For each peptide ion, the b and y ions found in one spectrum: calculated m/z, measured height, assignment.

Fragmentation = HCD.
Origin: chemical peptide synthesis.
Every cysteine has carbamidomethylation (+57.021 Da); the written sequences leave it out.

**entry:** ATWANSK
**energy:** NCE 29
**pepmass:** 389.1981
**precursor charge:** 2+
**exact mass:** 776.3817
# ProductMz	Rel. Int.	annotation
147.113	170	y1
173.092	360	b2
234.145	250	y2
303.156	60	y5^2
348.188	400	y3
353.680	50	y6^2
359.171	30	b3
419.225	939	y4
605.304	999	y5
706.352	130	y6
END

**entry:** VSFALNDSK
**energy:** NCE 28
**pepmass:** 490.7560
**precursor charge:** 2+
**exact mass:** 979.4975
# ProductMz	Rel. Int.	annotation
147.113	20	y1
187.108	390	b2
234.145	180	y2
334.176	50	b3
349.172	80	y3
397.706	150	y7^2
405.213	40	b4
441.222	20	y8^2
463.215	260	y4
576.299	569	y5
647.336	819	y6
794.404	999	y7
881.436	889	y8
END

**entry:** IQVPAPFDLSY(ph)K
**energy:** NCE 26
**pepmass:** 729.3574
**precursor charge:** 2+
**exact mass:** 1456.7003
# ProductMz	Rel. Int.	annotation
242.150	749	b2
341.218	340	b3
475.207	20	y7^2
477.174	20	y3
509.308	20	b5
559.252	130	y9^2
590.259	30	y4
608.786	160	y10^2
705.286	10	y5
949.407	130	y7
1020.444	30	y8
1117.497	999	y9
1216.565	190	y10
END

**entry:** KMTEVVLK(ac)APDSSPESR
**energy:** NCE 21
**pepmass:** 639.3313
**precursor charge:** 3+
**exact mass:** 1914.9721
# ProductMz	Rel. Int.	annotation
262.151	10	y2
437.699	989	y8^2
473.217	210	y9^2
486.283	519	b8^2
488.246	70	y4
521.802	320	b9^2
558.270	70	y10^2
575.278	40	y5
589.301	40	b5
614.812	90	y11^2
627.842	20	b11^2
662.310	110	y6
664.346	20	y12^2
671.358	20	b12^2
688.370	120	b6
714.874	20	b13^2
777.337	50	y7
801.454	100	b7
874.390	999	y8
945.427	220	y9
971.559	160	b8
1042.597	470	b9
1115.533	10	y10
END

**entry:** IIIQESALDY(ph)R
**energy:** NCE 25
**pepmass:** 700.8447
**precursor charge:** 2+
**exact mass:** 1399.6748
# ProductMz	Rel. Int.	annotation
175.119	60	y1
227.175	999	b2
340.259	200	b3
418.149	280	y2
468.318	70	b4
531.219	190	y8^2
533.176	270	y3
587.761	919	y9^2
597.361	120	b5
644.303	150	y10^2
646.260	280	y4
717.297	300	y5
755.430	40	b7
804.329	799	y6
933.371	779	y7
1061.430	310	y8
1174.514	869	y9
END

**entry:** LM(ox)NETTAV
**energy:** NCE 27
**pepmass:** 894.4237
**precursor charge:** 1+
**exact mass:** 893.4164
# ProductMz	Rel. Int.	annotation
261.127	390	b2
290.171	30	y3
375.170	280	b3
391.219	70	y4
504.212	999	b4
520.261	30	y5
605.260	460	b5
634.304	210	y6
706.308	430	b6
777.345	619	b7
781.340	40	y7
END